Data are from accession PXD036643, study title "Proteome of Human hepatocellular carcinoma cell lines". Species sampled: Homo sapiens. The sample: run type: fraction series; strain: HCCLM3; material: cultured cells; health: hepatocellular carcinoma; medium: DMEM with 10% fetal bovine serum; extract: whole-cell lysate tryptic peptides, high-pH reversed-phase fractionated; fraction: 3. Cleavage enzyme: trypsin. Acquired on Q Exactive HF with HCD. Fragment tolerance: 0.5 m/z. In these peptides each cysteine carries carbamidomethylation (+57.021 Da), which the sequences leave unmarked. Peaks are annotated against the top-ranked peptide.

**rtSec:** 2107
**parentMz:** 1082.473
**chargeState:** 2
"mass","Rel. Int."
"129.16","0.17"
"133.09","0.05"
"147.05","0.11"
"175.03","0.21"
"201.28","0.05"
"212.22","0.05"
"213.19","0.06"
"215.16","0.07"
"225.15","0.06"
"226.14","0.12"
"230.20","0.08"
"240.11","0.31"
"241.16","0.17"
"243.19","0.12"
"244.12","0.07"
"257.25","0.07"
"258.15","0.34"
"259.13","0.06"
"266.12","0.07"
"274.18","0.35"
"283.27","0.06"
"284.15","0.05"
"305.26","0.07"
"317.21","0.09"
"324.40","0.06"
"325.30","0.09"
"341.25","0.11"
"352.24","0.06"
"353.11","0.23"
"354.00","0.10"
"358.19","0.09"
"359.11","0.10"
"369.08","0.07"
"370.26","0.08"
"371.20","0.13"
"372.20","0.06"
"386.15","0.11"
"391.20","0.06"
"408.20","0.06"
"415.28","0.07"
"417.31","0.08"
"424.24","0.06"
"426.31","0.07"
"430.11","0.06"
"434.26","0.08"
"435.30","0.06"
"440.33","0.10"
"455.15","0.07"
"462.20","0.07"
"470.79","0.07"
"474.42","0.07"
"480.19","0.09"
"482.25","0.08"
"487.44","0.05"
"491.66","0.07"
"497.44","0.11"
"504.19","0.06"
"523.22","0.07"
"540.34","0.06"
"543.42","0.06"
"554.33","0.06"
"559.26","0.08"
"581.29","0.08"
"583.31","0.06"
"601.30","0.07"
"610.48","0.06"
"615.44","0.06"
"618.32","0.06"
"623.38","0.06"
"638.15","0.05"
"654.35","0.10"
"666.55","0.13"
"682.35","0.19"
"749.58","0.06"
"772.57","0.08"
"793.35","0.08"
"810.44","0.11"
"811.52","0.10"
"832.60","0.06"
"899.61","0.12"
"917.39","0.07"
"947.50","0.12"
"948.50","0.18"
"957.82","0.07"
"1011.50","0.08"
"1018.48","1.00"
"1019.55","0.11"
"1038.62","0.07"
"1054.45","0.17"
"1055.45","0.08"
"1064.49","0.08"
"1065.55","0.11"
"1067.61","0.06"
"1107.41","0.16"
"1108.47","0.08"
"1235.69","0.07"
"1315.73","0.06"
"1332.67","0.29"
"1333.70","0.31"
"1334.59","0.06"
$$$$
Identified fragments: y1 +R 175.03, y2 +V 274.18, y3 +C 434.26, y4 +F 581.29, y5 +T 682.35, y6 +Q 810.44, y7 +H 947.50, y8 +C 1107.41, y9 +Q 1235.69, y9^2+ 618.32, y10 +P 1332.67, b2 +EQ 258.15, b3 +L 371.20, y2-17 257.25, y3-17 417.31, y6-17 793.35, b2-18 240.11, b3-18 353.11, b4-18 482.25, b6-18 654.35, a2 230.20, y8 isotope 1108.47
Likeliest peptide: EQLEATCPQCHQTFCVR, probability 0.99
Modifications: only the fixed ones | Formula: C88H138N28O30S3 | Cleavages seen: 12 of 16 | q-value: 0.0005 | Protein: E3 ubiquitin-protein ligase RNF31 (RNF31, Q96EP0) | Residues: 811-827 | Taxon: Homo sapiens